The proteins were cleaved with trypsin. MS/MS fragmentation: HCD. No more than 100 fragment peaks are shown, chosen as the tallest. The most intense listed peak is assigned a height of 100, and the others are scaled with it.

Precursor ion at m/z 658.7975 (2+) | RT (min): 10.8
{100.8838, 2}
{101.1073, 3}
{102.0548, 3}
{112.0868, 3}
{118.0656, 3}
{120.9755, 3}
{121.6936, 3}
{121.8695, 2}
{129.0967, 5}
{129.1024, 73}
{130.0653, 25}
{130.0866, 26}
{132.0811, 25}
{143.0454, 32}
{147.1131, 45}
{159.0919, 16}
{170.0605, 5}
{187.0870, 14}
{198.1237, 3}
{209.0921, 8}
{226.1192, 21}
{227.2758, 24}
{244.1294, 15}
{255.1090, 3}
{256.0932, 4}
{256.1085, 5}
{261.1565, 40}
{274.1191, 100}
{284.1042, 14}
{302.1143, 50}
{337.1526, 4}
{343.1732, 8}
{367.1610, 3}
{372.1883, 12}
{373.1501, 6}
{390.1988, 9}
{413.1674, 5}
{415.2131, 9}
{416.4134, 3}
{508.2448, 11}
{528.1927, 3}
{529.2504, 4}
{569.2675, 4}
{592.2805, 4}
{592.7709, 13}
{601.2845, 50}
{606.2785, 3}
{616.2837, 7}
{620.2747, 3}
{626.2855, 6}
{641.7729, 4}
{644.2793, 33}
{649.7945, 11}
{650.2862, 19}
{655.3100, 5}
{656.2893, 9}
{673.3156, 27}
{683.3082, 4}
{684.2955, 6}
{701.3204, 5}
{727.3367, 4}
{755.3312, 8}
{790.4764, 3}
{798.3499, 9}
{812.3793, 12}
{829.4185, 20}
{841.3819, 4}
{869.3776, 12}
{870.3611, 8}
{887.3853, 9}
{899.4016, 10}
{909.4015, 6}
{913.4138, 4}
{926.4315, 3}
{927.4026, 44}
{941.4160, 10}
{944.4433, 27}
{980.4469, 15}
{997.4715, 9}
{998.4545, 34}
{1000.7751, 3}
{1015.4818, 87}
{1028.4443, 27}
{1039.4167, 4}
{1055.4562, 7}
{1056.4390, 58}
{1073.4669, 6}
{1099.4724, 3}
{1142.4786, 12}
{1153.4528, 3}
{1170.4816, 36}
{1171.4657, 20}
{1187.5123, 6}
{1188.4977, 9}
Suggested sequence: DWADRPGEENK, probability 99%
Formula: C55H81N17O21 | Matched intensity: 72% | Bonds covered: 9 of 10 | Residues whose order the peaks leave open: P6-G7
Fragment ions:
* 147.1131 = y1
* 261.1565 = y2
* 390.1988 = y3
* 673.3156 = y6
* 829.4185 = y7
* 415.2131 = y7²⁺
* 944.4433 = y8
* 1015.4818 = y9
* 508.2448 = y9²⁺
* 601.2845 = y10²⁺
* 302.1143 = b2
* 373.1501 = b3
* 644.2793 = b5
* 798.3499 = b7
* 927.4026 = b8
* 1056.4390 = b9
* 1170.4816 = b10
* 129.1024 = y1-H2O
* 130.0866 = y1-NH3
* 244.1294 = y2-NH3
* 372.1883 = y3-H2O
* 655.3100 = y6-H2O
* 656.2893 = y6-NH3
* 926.4315 = y8-H2O
* 997.4715 = y9-H2O
* 998.4545 = y9-NH3
* 592.2805 = y10-H2O²⁺
* 592.7709 = y10-NH3²⁺
* 284.1042 = b2-H2O
* 1039.4167 = b9-NH3
* 1153.4528 = b10-NH3
* 274.1191 = a2
* 616.2837 = a5
* 899.4016 = a8
* 1028.4443 = a9
* 649.7945 = precursor-H2O²⁺
* 650.2862 = precursor-NH3²⁺
* 343.1732 = int. ADR
* 413.1674 = int. PGEE
* 529.2504 = int. WADR
* 101.1073 = imm. K
* 102.0548 = imm. E
* 112.0868 = imm. R-NH3
* 159.0919 = imm. W